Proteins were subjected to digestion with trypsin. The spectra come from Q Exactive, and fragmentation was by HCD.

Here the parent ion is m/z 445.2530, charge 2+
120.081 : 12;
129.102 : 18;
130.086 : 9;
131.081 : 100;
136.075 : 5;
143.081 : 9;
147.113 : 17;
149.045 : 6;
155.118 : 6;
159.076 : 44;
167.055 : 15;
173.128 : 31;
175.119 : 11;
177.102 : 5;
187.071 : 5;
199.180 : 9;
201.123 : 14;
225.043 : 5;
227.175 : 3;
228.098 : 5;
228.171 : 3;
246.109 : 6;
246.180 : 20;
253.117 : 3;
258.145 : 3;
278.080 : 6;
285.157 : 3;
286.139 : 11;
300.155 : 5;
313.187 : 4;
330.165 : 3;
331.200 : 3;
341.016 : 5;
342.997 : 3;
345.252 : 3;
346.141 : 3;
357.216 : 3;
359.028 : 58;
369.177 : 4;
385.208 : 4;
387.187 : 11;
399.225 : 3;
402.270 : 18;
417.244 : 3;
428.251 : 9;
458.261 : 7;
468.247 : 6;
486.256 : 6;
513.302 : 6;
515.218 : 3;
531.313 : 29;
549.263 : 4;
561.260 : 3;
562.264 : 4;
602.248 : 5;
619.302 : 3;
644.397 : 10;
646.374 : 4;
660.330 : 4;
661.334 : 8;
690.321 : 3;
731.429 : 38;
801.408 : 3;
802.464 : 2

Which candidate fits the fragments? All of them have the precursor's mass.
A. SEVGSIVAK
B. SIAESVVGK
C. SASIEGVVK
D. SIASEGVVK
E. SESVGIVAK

C
Count the b and y ions that match: 2 for A, 4 for B, 10 for C, 7 for D and 2 for E.

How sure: very strong, 99%
Peaks accounted for: 129.10 is y1-H2O, 130.09 is y1-NH3, 131.08 is a2, 147.11 is y1, 159.08 is b2, 173.13 is int(SI-CO), 187.07 is int(EG), 201.12 is int(SI), 228.10 is b3-H2O, 228.17 is y2-H2O, 246.11 is b3, 246.18 is y2, 286.14 is int(EGV), 300.16 is int(IEG), 330.17 is int(SIE), 345.25 is y3, 357.22 is y7-H2O++, 385.21 is int(EGVV), 387.19 is int(SIEG), 399.23 is int(IEGV), 402.27 is y4, 513.30 is y5-H2O, 531.31 is y5, 644.40 is y6, 731.43 is y7, 802.46 is y8